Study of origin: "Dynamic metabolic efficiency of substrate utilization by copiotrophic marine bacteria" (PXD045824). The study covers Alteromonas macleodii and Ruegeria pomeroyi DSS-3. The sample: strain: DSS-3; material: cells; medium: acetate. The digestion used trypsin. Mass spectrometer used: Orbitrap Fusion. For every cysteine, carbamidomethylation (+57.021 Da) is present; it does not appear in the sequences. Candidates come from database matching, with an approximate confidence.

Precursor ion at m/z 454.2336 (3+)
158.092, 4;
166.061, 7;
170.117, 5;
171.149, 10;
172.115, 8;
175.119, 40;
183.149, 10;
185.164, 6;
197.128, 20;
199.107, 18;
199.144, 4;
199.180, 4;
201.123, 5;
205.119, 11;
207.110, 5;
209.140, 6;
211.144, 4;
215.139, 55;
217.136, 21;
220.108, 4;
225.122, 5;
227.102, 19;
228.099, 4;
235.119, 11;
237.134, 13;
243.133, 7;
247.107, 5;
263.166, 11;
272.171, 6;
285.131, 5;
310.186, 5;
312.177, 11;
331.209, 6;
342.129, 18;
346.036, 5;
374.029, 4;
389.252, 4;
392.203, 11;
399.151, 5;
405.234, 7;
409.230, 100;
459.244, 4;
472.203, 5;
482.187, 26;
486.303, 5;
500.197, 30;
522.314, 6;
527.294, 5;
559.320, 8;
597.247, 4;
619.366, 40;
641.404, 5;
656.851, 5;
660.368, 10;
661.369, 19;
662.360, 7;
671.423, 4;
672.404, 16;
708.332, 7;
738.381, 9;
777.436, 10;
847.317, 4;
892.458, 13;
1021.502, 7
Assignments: 175.119: y1; 312.177: y2; 409.230: y3; 205.119: y3++; 522.314: y4; 619.366: y5; 310.186: y5++; 777.436: y7; 892.458: y8; 1021.502: y9; 243.133: b2; 158.092: y1-NH3; 392.203: y3-NH3; 225.122: b2-H2O; 215.139: a2; 183.149: LP-CO internal; 199.107: TP internal; 211.144: LP internal; 227.102: PE internal; 235.119: PH internal; 342.129: PED internal; 399.151: PEDG internal; 500.197: PEDGT internal; 597.247: PEDGTP internal
Interpretation: ELPEDGTPLPHR, secure, 99%
Formula: C59H93N17O20
Monoisotopic mass: 1359.6783 Da
Matched intensity: 59%
Backbone bonds with an ion: 9 of 11
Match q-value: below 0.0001
Protein's organism: Ruegeria pomeroyi
Order taken from the database: E1-L2, G6-T7